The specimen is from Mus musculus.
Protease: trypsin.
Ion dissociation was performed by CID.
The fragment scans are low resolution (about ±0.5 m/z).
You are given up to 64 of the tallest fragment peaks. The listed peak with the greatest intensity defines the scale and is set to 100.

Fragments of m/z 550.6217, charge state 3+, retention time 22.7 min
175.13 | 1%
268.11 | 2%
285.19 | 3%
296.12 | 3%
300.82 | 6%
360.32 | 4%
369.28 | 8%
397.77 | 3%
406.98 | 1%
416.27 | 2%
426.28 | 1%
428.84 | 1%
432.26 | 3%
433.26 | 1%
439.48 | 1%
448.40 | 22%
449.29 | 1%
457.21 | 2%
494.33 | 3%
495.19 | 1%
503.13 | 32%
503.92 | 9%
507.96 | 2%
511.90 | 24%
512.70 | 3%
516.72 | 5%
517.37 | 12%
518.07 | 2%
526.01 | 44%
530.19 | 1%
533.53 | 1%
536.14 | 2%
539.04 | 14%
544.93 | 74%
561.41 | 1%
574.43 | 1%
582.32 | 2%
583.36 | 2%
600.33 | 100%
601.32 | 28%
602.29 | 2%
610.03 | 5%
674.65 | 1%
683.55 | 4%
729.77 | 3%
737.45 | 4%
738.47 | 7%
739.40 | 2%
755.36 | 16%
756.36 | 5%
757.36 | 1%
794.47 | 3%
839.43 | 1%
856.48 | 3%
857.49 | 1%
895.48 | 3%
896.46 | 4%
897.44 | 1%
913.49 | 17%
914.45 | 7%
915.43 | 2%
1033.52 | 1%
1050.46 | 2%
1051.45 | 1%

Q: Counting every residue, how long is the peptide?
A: 14 residues long.

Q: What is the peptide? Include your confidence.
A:
  QRFPPETGHPSLQR, 0.99

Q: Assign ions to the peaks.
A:
- 268.11: b2-NH3
- 300.82: y5²⁺
- 397.77: y7²⁺
- 416.27: y3
- 432.26: b3
- 433.26: b3+i
- 448.40: y8²⁺ or b8-H2O²⁺
- 503.13: y4
- 516.72: b9-H2O²⁺
- 526.01: b9²⁺
- 544.93: precursor-H2O³⁺
- 600.33: y5
- 601.32: y5+i
- 610.03: y11²⁺
- 683.55: y12²⁺
- 737.45: y6
- 755.36: b6
- 756.36: b6+i
- 794.47: y7
- 856.48: b7
- 857.49: b7+i
- 896.46: b8-NH3
- 897.44: b8-NH3+i
- 913.49: b8
- 914.45: b8+i
- 1050.46: b9
- 1051.45: b9+i

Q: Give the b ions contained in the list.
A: b3, b6, b7, b8 and b9.

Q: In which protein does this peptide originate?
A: Isthmin-1 (Ism1, A2ATD1), residues 74 to 87.

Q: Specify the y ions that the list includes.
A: y3, y4, y5, y6, y7, y11 and y12.

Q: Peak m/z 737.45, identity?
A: m/z 737.45 is labelled y6, which refers to the last 6 residues (HPSLQR), charge 1+.